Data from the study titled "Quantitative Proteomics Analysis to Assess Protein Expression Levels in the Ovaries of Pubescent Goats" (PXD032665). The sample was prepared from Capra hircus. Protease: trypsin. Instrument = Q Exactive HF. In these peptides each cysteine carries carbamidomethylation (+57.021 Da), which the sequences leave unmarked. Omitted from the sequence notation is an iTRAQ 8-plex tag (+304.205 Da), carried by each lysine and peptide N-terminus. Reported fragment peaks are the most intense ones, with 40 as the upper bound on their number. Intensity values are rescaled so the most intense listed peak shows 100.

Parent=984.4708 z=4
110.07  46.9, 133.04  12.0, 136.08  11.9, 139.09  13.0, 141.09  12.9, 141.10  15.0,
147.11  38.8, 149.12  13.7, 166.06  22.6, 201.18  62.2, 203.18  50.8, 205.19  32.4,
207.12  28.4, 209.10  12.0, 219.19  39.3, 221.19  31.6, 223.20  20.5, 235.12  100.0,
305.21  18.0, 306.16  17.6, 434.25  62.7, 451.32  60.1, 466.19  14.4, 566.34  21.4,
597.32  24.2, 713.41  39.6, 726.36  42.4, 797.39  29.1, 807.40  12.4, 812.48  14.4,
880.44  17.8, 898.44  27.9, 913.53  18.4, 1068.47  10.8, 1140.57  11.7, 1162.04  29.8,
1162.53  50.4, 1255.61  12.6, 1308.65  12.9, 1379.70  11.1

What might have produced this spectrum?
EYEATLEDCCAKEDPHACYATVFDK
Reliability: 99%

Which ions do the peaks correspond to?
451.32 y_1; 566.34 y_2; 713.41 y_3; 812.48 y_4; 913.53 y_5; 434.25 b_1; 597.32 b_2; 726.36 b_3; 797.39 b_4; 898.44 b_5; 1140.57 b_7; 1255.61 b_8; 1162.04 b_14^2+; 880.44 b_5-H2O; 207.12 internal-PH-CO; 209.10 internal-HA; 235.12 internal-PH; 306.16 internal-PHA; 466.19 internal-PHAC; 110.07 imm(H); 133.04 imm(C(cam)); 136.08 imm(Y); 305.21 whole tag; 1162.53 b_14^2+ isotope